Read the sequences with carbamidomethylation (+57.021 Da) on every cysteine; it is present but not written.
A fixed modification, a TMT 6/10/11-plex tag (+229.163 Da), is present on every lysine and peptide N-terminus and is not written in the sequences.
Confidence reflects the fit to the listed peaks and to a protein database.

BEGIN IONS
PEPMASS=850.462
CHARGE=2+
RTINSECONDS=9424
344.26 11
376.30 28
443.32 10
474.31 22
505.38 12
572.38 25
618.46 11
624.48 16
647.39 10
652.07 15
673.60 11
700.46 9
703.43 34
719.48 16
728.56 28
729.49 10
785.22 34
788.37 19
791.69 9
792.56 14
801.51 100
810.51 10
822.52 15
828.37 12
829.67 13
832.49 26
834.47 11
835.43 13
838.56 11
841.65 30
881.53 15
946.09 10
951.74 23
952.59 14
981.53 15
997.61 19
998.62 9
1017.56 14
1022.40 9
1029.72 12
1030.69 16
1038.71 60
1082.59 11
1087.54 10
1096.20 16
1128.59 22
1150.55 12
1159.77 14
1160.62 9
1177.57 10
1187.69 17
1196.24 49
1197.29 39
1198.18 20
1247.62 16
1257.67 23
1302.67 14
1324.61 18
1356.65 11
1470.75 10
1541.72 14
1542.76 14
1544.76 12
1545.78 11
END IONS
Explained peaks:
  344.26 b1
  376.30 y1
  443.32 b2
  505.38 y2
  572.38 b3
  618.46 y3
  703.43 b4
  719.48 y4
  832.49 b5-H2O or y5-H2O
  841.65 precursor-H2O++
  981.53 b6
  997.61 y6
  998.62 y6 13C
  1082.59 b7
  1128.59 y7
  1177.57 b8-H2O
  1257.67 y8
  1324.61 b9
  1356.65 y9
ID: NVEMFMTIEK
Estimated confidence: 99%
Next best: none close
Modified residues: only the fixed ones
Molecular formula: C70[13C]8H128N14[15N]2O21S2
Matched intensity: 29%
Backbone bonds with an ion: 8 of 9
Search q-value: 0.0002
From protein: SWI/SNF complex subunit SMARCC2 (SMARCC2, Q8TAQ2)
Precursor neutral mass: 1698.909 Da

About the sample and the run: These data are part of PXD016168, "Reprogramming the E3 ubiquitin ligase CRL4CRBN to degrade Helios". Taxonomy: Homo sapiens. Conditions of this sample: run type: fraction series; strain: Jurkat; material: cells; health: T-cell acute lymphoblastic leukemia cell line; time: 4 hours; tmt channels: vehicle (DMSO) x3, ALV1 1 µM, ALV2 1 µM; fraction: 9. The digestion used trypsin. Tandem mass spectra were obtained on Orbitrap Fusion Lumos by means of CID fragmentation. Fragments were measured at unit resolution, so match them within 0.5 m/z.